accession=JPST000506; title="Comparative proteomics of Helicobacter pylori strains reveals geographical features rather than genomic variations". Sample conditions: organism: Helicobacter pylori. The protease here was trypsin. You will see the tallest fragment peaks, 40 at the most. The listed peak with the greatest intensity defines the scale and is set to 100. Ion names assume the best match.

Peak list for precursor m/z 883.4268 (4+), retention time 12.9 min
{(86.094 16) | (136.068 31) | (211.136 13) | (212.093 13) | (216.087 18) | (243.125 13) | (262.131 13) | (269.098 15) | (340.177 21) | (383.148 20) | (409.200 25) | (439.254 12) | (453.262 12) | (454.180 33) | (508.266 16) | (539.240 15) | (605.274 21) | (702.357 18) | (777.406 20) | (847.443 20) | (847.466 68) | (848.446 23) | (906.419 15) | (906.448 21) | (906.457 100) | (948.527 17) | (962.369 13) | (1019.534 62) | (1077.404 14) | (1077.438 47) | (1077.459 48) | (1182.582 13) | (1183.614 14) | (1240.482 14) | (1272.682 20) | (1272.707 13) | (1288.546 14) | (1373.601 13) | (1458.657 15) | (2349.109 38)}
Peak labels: 847.466 -> y7, 1272.682 -> y11, 2349.109 -> y20, 383.148 -> b3, 454.180 -> b4, 777.406 -> b7, 906.448 -> b8, 1019.534 -> b9, 1182.582 -> b10, 439.254 -> int(PLEV), 86.094 -> immonium L/I
Best hit: MHNAPILELYPEMDGRFEDPNLTPLEVFDK
Conf.: fairly confident, 90%
Could also be: none in contention
Calculated monoisotopic mass: 3529.6898 Da | Precursor error: -3.3 ppm | Bond coverage: 8 of 29 | Order not shown by the fragments: M1-N3, P5-L7, P11-D19, P20-T23, P24-K30